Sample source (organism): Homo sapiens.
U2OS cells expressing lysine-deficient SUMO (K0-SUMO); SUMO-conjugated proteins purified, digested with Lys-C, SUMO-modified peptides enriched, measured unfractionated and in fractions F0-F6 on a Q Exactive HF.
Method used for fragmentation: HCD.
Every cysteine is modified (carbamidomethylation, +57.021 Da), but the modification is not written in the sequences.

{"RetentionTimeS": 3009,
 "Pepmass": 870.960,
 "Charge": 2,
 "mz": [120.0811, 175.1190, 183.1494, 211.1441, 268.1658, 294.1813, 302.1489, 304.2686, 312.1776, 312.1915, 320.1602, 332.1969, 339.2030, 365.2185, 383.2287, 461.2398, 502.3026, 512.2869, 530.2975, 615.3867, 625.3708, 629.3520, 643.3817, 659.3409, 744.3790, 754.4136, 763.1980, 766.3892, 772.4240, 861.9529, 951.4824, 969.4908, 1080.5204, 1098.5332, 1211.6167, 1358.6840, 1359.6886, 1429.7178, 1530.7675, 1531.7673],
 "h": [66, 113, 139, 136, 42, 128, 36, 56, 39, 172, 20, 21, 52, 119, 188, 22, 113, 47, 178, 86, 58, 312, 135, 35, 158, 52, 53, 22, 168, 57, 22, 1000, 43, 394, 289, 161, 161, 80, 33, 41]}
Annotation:
mz,ion
175.1190,y1 +R
312.1776,y2 +H
629.3520,y5 +GFL
744.3790,y6 +N[+0.9840]
969.4908,y8 +PQ
1098.5332,y9 +E
1211.6167,y10 +L
1358.6840,y11 +F
1530.7675,y13 +TA
211.1441,b2 +PL
312.1915,b3 +T
383.2287,b4 +A
530.2975,b5 +F
643.3817,b6 +L
772.4240,b7 +E
1080.5204,y9-H2O
294.1813,b3-H2O
365.2185,b4-H2O
512.2869,b5-H2O
625.3708,b6-H2O
754.4136,b7-H2O
183.1494,a2
502.3026,a5
615.3867,a6
861.9529,precursor-H2O++
302.1489,int TAF-H2O
320.1602,int TAF
332.1969,int AFL
461.2398,int AFLE
120.0811,immonium F
1359.6886,y11 isotope
1531.7673,y13 isotope
Plausible peptides: {"PLTAFLEPQN[+0.9840]GFLHR": "high"}
Intensity explained: 93%
Species: Homo sapiens
Measured neutral mass: 1739.905 Da